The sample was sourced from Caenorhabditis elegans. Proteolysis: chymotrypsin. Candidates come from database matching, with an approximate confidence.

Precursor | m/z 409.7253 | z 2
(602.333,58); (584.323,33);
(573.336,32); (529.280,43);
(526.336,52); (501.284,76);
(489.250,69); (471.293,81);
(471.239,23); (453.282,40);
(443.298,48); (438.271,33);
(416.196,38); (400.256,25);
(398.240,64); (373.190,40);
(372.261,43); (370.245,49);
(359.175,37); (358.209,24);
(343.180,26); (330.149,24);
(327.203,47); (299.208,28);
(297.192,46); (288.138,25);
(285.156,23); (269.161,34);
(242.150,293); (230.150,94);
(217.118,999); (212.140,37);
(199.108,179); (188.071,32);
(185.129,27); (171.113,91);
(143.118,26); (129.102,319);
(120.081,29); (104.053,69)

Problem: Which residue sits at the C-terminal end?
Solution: T (threonine).

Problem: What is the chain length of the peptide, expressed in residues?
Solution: 8 residues.

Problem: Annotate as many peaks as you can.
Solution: y_2 217.118; b_2 230.150; b_4 400.256; b_5 471.293; b_6 602.333; y_2-18 199.108; y_3-18 330.149; b_2-18 212.140; b_3-18 269.161; b_5-18 453.282; b_6-18 584.323; a_4 372.261; a_5 443.298; GI-28 internal 143.118; GI internal 171.113; IA internal 185.129; GIA internal 242.150; KGI internal 299.208; KGIA internal 370.245; GIAM internal 373.190; M immonium 104.053

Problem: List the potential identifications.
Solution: TKGIAMPT
Match probability: 99%
Runners-up: -

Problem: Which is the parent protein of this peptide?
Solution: Peptidase M24 domain-containing protein (CELE_W08E12.7, Q9N5B3), residues 82 to 89.